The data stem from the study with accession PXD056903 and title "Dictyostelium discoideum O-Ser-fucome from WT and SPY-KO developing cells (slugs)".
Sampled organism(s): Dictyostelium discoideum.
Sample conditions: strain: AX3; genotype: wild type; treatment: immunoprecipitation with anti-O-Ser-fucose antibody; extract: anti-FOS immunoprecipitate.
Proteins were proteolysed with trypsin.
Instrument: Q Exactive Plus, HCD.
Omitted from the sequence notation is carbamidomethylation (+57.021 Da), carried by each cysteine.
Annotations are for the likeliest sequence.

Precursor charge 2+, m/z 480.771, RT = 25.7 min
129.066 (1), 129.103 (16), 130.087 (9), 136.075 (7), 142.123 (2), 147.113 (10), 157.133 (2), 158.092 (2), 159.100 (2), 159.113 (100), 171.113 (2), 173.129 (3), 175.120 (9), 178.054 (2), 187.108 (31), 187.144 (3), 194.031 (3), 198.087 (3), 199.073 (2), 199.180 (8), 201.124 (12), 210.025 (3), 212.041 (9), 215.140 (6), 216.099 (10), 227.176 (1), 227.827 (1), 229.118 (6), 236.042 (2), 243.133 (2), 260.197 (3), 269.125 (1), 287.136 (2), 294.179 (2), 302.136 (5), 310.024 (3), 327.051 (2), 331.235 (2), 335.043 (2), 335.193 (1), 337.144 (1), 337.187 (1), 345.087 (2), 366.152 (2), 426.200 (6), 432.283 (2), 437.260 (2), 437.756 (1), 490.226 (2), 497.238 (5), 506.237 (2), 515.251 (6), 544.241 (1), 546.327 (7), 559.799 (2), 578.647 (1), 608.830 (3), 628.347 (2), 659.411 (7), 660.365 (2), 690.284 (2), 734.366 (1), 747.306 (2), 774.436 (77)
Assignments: 147.113 [y1 +K], 260.197 [y2 +I], 331.235 [y3 +A], 432.283 [y4 +T], 546.327 [y5 +N], 659.411 [y6 +I], 774.436 [y7 +D], 437.260 [y8²⁺ +V], 187.108 [b2 +SV], 302.136 [b3 +D], 129.103 [y1-H2O], 130.087 [y1-NH3], 159.113 [a2], 198.087 [int. NT-H2O], 201.124 [int. DI-CO], 216.099 [int. NT], 229.118 [int. DI], 269.125 [int. NTA-H2O], 287.136 [int. NTA]
Proposed peptide: SVDINTAIK, 0.99
Chemical formula: C41H73N11O15
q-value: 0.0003
Source protein: Vacuolar protein sorting-associated protein VTA1 homolog (vta1, Q55B11)
Protein positions: 146-154
Precursor neutral mass: 959.527 Da